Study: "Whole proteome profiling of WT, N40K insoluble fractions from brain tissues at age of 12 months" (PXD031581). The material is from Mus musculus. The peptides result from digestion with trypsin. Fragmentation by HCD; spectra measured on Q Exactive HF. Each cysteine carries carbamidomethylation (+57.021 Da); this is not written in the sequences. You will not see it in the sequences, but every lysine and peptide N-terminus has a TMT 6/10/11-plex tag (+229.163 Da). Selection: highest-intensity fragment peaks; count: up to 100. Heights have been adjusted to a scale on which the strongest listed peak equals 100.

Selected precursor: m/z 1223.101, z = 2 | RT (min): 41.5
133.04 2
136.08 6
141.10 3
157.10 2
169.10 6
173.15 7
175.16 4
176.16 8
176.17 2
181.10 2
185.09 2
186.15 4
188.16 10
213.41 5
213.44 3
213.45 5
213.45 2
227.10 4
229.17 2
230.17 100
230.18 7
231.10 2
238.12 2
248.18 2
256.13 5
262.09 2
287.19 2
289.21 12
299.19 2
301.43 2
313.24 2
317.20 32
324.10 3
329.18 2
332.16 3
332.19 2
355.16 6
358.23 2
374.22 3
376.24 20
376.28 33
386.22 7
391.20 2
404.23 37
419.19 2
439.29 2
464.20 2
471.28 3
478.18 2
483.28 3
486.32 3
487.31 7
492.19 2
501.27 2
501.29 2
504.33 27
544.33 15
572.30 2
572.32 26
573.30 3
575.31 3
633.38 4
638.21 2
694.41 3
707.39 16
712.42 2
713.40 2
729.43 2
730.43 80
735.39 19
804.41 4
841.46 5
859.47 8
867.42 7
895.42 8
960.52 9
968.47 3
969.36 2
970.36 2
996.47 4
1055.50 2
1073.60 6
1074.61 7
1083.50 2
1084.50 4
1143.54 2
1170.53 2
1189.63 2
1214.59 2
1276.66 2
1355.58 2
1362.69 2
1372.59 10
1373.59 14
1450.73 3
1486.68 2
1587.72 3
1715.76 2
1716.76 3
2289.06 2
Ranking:
* SSPAYCTSSSDITEPEQK | very strong
PTMs: only the fixed ones
Calculated mass: 2444.1783 Da
Matched intensity: 82%
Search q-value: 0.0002
Fragment assignments: Imm-C(cam) 133.04; Imm-Y 136.08; internal PA-28 141.10; internal SP-28 157.10; internal PA 169.10; internal SP 185.09; internal EP 227.10; intact tag 230.17; internal TE 231.10; internal SPA-18 238.12; internal SPA 256.13; internal CT 262.09; a1 289.21; b1 317.20; internal YC 324.10; internal PAY 332.16; internal PEQ 355.16; a2 376.24; y1 376.28; b2-18 386.22; b2 404.23; internal SPAY 419.19; b3-18 483.28; y2-18 486.32; y2-17 487.31; internal PAYC 492.19; b3 501.29; y2 504.33; a4 544.33; b4 572.32; y3 633.38; a5 707.39; y4-18 712.42; y4-17 713.40; y4 730.43; b5 735.39; y5-18 841.46; y5 859.47; a6 867.42; b6 895.42; y6 960.52; a7 968.47; b7 996.47; a8 1055.50; y7 1073.60; y7+i 1074.61; b8 1083.50; b9 1170.53; precursor-17^2 1214.59; y10 1362.69; b11 1372.59; b11+i 1373.59; b14 1715.76; b14+i 1716.76